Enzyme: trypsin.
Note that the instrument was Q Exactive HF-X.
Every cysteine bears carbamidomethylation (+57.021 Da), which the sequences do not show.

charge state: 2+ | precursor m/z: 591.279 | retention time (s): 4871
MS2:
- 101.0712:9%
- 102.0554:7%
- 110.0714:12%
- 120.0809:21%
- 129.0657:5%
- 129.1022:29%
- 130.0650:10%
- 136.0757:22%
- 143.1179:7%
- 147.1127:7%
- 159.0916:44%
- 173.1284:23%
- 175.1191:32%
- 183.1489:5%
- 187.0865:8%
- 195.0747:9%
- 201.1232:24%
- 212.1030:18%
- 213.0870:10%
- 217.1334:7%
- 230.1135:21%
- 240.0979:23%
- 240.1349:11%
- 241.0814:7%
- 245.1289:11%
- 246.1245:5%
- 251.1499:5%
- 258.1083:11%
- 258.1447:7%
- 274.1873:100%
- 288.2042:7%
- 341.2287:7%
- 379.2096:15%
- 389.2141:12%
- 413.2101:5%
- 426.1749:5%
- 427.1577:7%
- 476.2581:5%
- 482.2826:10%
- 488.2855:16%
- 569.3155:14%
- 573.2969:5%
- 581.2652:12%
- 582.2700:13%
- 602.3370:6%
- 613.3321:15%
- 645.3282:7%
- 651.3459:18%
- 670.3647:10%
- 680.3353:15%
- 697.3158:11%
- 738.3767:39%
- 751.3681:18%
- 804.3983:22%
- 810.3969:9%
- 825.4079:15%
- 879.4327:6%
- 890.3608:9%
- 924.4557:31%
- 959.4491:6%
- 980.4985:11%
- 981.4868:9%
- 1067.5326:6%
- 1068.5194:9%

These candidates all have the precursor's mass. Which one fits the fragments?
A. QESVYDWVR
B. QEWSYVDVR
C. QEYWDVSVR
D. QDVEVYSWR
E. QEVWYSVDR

The peptide is QEWSYVDVR (B). Count of matched b and y ions: 4 for A, 8 for B, 4 for C, 1 for D and 4 for E.

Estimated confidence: firm
Fragment ions: y1 at 175.1191, y2 at 274.1873, y3 at 389.2141, y4 at 488.2855, y5 at 651.3459, y6 at 738.3767, y7 at 924.4557, b2 at 258.1083, b2-H2O at 240.0979, b2-NH3 at 241.0814, b3-H2O at 426.1749, b3-NH3 at 427.1577, b7-H2O at 890.3608, a1 at 101.0712, a2 at 230.1135, E immonium at 102.0554, Y immonium at 136.0757, W immonium at 159.0916